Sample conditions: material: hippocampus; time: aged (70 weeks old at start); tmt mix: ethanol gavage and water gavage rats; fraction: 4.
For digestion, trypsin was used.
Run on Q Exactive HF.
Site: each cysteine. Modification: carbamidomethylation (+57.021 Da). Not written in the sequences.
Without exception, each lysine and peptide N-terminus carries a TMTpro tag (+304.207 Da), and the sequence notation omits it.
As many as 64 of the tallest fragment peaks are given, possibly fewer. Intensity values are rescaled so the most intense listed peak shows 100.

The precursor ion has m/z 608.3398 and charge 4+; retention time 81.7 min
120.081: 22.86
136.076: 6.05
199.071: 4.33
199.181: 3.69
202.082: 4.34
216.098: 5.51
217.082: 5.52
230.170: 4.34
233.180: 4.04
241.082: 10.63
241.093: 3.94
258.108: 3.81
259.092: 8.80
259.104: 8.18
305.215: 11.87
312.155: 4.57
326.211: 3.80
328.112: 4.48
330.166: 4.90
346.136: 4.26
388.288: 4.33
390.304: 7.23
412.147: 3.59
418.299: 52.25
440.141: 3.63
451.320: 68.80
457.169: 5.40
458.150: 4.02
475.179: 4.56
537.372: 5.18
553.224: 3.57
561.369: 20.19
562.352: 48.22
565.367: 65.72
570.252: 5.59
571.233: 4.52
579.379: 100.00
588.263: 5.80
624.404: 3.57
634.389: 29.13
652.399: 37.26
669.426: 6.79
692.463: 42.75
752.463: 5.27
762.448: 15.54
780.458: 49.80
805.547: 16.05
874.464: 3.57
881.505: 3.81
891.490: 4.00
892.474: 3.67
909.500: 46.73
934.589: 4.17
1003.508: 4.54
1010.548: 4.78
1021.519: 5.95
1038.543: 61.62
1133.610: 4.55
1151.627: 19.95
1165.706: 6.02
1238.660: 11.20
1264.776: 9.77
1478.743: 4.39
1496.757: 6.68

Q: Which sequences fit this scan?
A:
1. LFSQEELSGNSELIQK	0.99

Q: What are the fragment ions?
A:
120.08 → immonium F
199.07 → SE-H2O internal
202.08 → NS internal
216.10 → SQ internal
217.08 → SE internal
241.08 → EE-H2O internal
241.09 → SGN-H2O internal
258.11 → QE internal
259.09 → EE internal
259.10 → SGN internal
305.22 → intact tag
312.16 → ELS-H2O internal
330.17 → ELS internal
346.14 → SGNS internal
390.30 → a1+
418.30 → b1+
451.32 → y1+
537.37 → a2+
561.37 → y2-H2O+
562.35 → y2-NH3+
565.37 → b2+
579.38 → y2+
624.40 → a3+
634.39 → b3-H2O+
652.40 → b3+
692.46 → y3+
752.46 → a4+
762.45 → b4-H2O+
780.46 → b4+
805.55 → y4+
881.51 → a5+
891.49 → b5-H2O+
892.47 → b5-NH3+
909.50 → b5+
934.59 → y5+
1010.55 → a6+
1021.52 → b6-NH3+
1038.54 → b6+
1133.61 → b7-H2O+
1151.63 → b7+
1238.66 → b8+
1478.74 → b11-H2O+
1496.76 → b11+